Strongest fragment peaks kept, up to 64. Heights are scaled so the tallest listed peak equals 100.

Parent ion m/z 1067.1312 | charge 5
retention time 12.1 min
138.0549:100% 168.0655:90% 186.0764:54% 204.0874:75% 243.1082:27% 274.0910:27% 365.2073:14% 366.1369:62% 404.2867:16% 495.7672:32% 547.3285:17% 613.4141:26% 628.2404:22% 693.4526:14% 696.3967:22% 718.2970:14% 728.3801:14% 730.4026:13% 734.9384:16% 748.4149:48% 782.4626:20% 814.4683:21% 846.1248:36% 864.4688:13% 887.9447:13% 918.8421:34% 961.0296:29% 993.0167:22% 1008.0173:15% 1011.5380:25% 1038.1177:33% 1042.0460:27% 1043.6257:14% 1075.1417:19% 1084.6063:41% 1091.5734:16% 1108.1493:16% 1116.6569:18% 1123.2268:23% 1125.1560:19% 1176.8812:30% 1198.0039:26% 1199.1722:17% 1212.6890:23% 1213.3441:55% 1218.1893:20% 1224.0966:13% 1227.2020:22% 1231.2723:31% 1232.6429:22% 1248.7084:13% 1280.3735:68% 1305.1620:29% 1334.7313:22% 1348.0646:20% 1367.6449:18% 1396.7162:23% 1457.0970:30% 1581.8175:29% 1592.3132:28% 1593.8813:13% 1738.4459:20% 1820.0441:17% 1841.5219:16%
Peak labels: nothing assigned
Proposed peptide: not identified

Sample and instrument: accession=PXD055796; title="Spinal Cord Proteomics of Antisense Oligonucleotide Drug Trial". The biological material was derived from Homo sapiens. Sample details: run type: fraction series; material: spinal cord tissue; extract: high-pH reversed-phase peptide fraction; fraction: 60. Cleavage enzyme: trypsin. Measured on Orbitrap Astral (HCD).